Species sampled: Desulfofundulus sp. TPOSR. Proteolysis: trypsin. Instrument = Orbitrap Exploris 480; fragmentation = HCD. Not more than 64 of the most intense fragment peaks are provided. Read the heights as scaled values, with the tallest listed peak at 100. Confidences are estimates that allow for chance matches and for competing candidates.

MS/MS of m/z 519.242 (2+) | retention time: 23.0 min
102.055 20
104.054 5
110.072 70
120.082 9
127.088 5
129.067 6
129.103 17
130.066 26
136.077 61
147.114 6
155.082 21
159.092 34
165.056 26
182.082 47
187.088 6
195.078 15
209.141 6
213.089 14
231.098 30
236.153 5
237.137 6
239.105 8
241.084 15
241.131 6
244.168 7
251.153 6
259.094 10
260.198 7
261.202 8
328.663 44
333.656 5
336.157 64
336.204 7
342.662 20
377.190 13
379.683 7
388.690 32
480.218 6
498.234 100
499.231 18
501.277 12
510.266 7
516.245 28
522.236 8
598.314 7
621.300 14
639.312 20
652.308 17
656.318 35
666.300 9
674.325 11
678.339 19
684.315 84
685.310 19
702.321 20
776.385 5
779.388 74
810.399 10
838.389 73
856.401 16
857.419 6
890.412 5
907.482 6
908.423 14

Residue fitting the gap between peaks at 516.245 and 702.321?
A gap of 186.076 fits tryptophan (W), residue mass 186.079.

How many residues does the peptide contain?
The peptide is 8 residues long.

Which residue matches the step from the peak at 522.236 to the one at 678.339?
Measured gap 156.103 versus residue mass 156.101: a match to arginine (R).

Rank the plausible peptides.
1. EETRWPGY (confident)

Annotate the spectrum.
102.055 = a1 | 127.088 = internal PG-CO | 136.077 = imm(Y) | 155.082 = internal PG | 159.092 = imm(W) | 182.082 = y1 | 231.098 = a2 | 239.105 = y2 | 241.084 = b2-H2O | 259.094 = b2 | 336.157 = y3 | 342.662 = b5-H2O^2+ | 498.234 = b4-H2O | 516.245 = b4 | 522.236 = y4 | 674.325 = a5 | 678.339 = y5 | 684.315 = b5-H2O | 702.321 = b5 | 779.388 = y6 | 838.389 = b7-H2O | 856.401 = b7 | 890.412 = y7-H2O | 908.423 = y7

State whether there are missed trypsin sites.
Yes, 1; the enzyme did not cut after R4.

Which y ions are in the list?
y1, y2, y3, y4, y5, y6 and y7.